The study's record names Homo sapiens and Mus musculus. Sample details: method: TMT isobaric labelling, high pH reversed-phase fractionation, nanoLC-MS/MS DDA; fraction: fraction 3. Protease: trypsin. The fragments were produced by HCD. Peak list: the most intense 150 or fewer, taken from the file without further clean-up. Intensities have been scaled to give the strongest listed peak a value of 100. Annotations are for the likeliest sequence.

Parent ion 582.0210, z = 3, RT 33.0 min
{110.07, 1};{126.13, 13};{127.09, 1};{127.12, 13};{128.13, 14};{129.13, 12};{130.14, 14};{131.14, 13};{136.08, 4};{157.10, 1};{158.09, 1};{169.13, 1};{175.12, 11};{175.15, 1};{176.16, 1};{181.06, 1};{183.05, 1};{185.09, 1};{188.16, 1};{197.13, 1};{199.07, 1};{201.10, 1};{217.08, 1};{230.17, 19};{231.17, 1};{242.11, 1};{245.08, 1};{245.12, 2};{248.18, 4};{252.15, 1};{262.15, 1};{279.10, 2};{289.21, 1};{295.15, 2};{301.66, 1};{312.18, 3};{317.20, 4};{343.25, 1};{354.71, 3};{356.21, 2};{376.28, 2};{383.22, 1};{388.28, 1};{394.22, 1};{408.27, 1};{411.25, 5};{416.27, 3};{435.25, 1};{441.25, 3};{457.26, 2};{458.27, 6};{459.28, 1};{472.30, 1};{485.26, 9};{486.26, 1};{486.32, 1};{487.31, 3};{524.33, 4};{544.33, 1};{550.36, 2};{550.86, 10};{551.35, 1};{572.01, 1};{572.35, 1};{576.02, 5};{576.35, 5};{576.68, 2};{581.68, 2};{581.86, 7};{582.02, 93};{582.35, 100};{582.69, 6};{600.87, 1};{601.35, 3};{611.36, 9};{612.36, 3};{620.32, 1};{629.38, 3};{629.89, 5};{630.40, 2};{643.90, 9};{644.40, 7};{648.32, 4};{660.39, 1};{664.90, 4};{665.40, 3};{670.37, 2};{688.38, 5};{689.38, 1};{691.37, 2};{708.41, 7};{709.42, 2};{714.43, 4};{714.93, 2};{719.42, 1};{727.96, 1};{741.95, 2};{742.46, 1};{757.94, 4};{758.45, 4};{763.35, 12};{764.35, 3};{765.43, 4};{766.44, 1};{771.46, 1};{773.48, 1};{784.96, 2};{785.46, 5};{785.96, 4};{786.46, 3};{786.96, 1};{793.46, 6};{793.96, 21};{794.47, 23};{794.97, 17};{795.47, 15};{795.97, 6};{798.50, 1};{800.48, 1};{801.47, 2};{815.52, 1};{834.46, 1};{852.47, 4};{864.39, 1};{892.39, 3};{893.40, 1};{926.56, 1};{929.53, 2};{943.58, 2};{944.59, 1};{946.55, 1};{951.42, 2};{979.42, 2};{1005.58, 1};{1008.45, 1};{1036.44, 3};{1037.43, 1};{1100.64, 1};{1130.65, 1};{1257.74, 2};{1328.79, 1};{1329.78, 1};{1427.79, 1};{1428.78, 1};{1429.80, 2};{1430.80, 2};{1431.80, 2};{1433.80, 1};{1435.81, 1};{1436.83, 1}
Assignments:
m/z 175.12: y1 +R
m/z 262.15: y2 +S
m/z 458.27: y4 +PV
m/z 815.52: y5 +K[TMT6plex]
m/z 408.27: y5++
m/z 943.58: y6 +Q
m/z 472.30: y6++
m/z 572.35: y8++ +SL
m/z 600.87: y9++ +G
m/z 1257.74: y10 +G
m/z 629.38: y10++
m/z 1328.79: y11 +A
m/z 664.90: y11++
m/z 714.43: y12++ +V
m/z 317.20: b1 +[TMT6plex]-S
m/z 416.27: b2 +V
m/z 487.31: b3 +A
m/z 544.33: b4 +G
m/z 601.35: b5 +G
m/z 688.38: b6 +S
m/z 801.47: b7 +L
m/z 929.53: b8 +Q
m/z 643.90: b9++ +K[TMT6plex]
m/z 741.95: b11++ +PV
m/z 158.09: y1-NH3
m/z 245.12: y2-NH3
m/z 441.25: y4-NH3
m/z 798.50: y5-NH3
m/z 926.56: y6-NH3
m/z 670.37: b6-H2O
m/z 289.21: a1
m/z 388.28: a2
m/z 660.39: a6
m/z 576.02: prec-H2O+++
m/z 582.02: prec+++
m/z 230.17: intact tag
m/z 126.13: tag reporter
m/z 127.12: tag reporter
m/z 128.13: tag reporter
m/z 129.13: tag reporter
m/z 130.14: tag reporter
m/z 131.14: tag reporter
m/z 231.17: intact tag iso1
m/z 459.28: y4 iso1
m/z 576.35: prec-H2O+++ iso1
m/z 576.68: prec-H2O+++ iso2
m/z 582.35: prec+++ iso1
m/z 582.69: prec+++ iso2
m/z 644.40: b9++ iso1
m/z 665.40: y11++ iso1
m/z 689.38: b6 iso1
m/z 714.93: y12++ iso1
m/z 742.46: b11++ iso1
m/z 944.59: y6 iso1
m/z 1329.78: y11 iso1
Rank 1: [TMT6plex]-SVAGGSLQK[TMT6plex]PVSR
How sure: 99%
Alternative assignments: none close
PTMs: a TMT 6/10/11-plex tag on the N-terminus and a TMT 6/10/11-plex tag on K9
Formula: C70[13C]8H136N20[15N]2O22
Monoisotopic mass: 1743.0409 Da
Error: +0.2 ppm
Explained intensity: 58%
Source protein: Proline rich 36 (Prr36, E9PV26)
Protein positions: 265-277
Taxon: Mus musculus
Order taken from the database: P10-V11
Probably co-isolated: [TMT6plex]-QEYDESGPSIVHR, 3+, precursor 582.63. Ions: y2 312.18, y3 411.25, y4 524.33, y5 611.36, y6 708.41, y7 765.43, y8 852.47